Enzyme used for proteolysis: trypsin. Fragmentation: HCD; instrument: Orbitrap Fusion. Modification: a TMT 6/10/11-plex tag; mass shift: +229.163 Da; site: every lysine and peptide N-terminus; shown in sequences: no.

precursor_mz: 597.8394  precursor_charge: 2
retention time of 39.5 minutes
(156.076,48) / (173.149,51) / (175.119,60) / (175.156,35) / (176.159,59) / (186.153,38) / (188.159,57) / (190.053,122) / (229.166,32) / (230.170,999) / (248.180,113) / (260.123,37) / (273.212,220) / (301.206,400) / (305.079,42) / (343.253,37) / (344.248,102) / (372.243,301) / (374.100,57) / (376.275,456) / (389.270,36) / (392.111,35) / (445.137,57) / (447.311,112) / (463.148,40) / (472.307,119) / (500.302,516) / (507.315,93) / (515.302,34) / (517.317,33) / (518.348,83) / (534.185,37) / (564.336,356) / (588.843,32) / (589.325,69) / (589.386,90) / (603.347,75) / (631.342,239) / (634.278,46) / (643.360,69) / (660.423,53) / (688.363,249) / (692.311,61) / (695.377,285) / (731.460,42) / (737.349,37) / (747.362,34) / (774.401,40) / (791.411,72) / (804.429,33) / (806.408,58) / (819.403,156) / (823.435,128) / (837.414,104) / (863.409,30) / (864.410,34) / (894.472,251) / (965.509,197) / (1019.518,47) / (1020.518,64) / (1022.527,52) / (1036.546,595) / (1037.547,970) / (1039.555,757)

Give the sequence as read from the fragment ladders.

The precursor m/z of 597.8394 at charge 2+ translates to a neutral mass of 1193.664 Da.

The y series goes from the C-terminus, and its starting value is water plus a proton (19.018):
y1 376.275: +357.257 = K(+229.16)
y2 507.315: +131.040 = M
y3 564.336: +57.021 = G
y4 695.377: +131.041 = M
y5 823.435: +128.058 = Q
y6 894.472: +71.037 = A
Beyond the last y ion, up to the whole peptide (MH+): 300.20 = A with the terminal +229.16

The b series goes from the N-terminus, and its starting value is a proton (1.007):
b1 301.206: +300.199 = A with the terminal +229.16
b2 372.243: +71.037 = A
b3 500.302: +128.059 = Q
b4 631.342: +131.040 = M
b5 688.363: +57.021 = G
b6 819.403: +131.040 = M
Remainder from the last b ion to MH+ minus water: 357.26 = K(+229.16)

Peptide: AAQMGMK | calculated mass: 1193.667 Da.

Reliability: 0.99
Fragment matches:
230.170  intact tag
273.212  a1
301.206  b1
344.248  a2
372.243  b2
376.275  y1
472.307  a3
500.302  b3
507.315  y2
564.336  y3
589.325  precursor-NH3++
603.347  a4
631.342  b4
688.363  b5
695.377  y4
791.411  a6
806.408  y5-NH3
819.403  b6
823.435  y5
894.472  y6